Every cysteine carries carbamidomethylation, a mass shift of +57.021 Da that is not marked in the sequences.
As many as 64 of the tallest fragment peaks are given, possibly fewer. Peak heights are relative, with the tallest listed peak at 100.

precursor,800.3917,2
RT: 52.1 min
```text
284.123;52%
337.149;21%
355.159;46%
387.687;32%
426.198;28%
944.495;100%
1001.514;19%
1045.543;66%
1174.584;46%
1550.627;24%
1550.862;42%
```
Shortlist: {"(ac)-SGPAAETPSAIQICR": "probable"}
Mods: acetylation on the N-terminus | Chemical formula: C66H110N20O24S | Theoretical neutral mass: 1598.7723 Da | Mass error: -2.1 ppm | Bond coverage: 5 of 14 | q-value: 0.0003 | Protein match: palmitoyl-CoA hydrolase (ACOT7, A0AAA9SWP3) | Protein positions: 62-76 | Protein's organism: Bos taurus | Residues the ladder does not order: S1-P3, P8-R15
Annotation:
y8 944.495
y9 1045.543
y10 1174.584
b3 284.123
b4 355.159
b5 426.198
b4-18 337.149

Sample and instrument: The sample was prepared from Bos taurus. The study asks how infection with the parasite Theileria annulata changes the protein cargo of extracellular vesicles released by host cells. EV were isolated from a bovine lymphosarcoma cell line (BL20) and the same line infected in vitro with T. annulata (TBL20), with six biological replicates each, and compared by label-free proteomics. Sample conditions: strain: TBL20 (BL20 infected with Theileria annulata Hissar); material: extracellular vesicles from culture supernatant; treatment: Theileria annulata infection; time: 12 hours conditioning; medium: RPMI with 20% EV-depleted fetal calf serum; extract: ultracentrifugation EV pellet, tryptic digest. Proteolysis was carried out with trypsin. The mass spectrometer used for acquisition was Q Exactive.